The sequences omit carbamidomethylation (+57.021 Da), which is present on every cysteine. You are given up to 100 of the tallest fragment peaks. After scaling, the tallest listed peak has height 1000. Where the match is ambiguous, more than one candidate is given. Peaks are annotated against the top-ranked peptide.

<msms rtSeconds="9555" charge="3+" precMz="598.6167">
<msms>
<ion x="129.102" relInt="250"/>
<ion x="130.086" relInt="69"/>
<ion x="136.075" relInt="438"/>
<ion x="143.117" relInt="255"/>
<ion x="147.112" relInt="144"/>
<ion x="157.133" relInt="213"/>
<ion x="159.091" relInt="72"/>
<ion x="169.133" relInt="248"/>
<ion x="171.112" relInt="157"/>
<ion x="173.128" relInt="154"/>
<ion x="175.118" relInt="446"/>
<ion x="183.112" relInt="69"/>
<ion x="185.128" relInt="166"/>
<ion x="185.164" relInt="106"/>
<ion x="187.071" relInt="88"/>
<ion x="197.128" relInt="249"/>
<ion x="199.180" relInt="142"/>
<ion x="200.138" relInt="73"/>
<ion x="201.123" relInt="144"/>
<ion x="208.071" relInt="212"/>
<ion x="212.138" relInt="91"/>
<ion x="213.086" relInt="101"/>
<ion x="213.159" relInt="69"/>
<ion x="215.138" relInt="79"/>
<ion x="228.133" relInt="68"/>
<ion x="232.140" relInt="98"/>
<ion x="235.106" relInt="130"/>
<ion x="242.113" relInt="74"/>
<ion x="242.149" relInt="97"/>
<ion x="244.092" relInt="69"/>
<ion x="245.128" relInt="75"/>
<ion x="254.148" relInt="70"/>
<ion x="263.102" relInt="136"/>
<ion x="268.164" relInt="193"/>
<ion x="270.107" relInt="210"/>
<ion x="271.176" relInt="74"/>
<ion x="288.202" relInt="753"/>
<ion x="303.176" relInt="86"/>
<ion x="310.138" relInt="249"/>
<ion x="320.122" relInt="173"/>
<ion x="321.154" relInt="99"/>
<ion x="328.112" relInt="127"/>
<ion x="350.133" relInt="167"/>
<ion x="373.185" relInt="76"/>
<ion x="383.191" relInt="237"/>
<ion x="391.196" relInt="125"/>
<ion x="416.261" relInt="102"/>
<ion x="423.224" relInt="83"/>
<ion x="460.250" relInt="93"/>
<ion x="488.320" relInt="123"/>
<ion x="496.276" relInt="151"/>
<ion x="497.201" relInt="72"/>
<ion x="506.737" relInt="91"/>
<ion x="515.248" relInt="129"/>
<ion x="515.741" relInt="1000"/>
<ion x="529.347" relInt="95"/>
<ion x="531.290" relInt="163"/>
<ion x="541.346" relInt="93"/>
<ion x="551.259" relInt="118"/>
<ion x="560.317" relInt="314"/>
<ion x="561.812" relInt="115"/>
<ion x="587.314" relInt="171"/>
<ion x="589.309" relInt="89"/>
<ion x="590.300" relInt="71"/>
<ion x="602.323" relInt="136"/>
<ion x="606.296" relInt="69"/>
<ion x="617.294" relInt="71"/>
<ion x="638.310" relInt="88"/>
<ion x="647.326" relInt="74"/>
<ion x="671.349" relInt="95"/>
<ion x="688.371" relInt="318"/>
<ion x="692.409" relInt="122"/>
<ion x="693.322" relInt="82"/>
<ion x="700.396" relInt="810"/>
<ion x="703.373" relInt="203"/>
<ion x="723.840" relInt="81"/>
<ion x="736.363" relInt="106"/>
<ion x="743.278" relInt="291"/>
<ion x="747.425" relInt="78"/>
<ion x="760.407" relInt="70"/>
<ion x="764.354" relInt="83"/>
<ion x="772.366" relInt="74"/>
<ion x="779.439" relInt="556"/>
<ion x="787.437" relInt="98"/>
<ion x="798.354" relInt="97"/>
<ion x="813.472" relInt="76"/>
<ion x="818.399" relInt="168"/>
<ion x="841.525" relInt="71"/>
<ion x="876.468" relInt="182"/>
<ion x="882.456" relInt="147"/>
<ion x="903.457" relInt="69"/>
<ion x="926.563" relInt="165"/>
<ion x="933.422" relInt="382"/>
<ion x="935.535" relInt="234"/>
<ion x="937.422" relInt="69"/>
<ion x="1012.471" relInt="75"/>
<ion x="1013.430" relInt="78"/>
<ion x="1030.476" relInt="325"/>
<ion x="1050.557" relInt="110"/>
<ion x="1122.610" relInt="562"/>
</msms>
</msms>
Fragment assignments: 136.075 -> immonium Y; 175.118 -> y1; 187.071 -> b2; 268.164 -> internal-PVA; 271.176 -> y2-NH3; 288.202 -> y2; 328.112 -> internal-PN(+0.98)D; 350.133 -> b3; 383.191 -> internal-VAPN(+0.98); 497.201 -> b4; 506.737 -> y9-H2O++; 515.741 -> y9++; 531.290 -> y4; 551.259 -> y10++; 602.323 -> y5; 693.322 -> b6; 703.373 -> y6; 736.363 -> a7; 764.354 -> b7; 818.399 -> y7; 933.422 -> y8; 1012.471 -> y9-H2O; 1030.476 -> y9
Top hit: EGYFPVAPN(+0.98)DTAQDIR - near certain
Precursor error: +0.8 ppm | Intensity explained: 33% | Bonds covered: 12 of 15 | Order not shown by the fragments: E1-G2, P5-V6, Q13-D14

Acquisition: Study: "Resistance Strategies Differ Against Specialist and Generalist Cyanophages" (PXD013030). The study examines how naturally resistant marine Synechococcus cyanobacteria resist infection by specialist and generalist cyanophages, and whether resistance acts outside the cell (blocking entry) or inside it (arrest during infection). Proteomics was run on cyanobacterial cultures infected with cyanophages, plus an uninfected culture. Recorded for this sample: organism: Synechococcus; treatment: cyanophage infection. enzyme=trypsin. Instrument and fragmentation method: Q Exactive, HCD.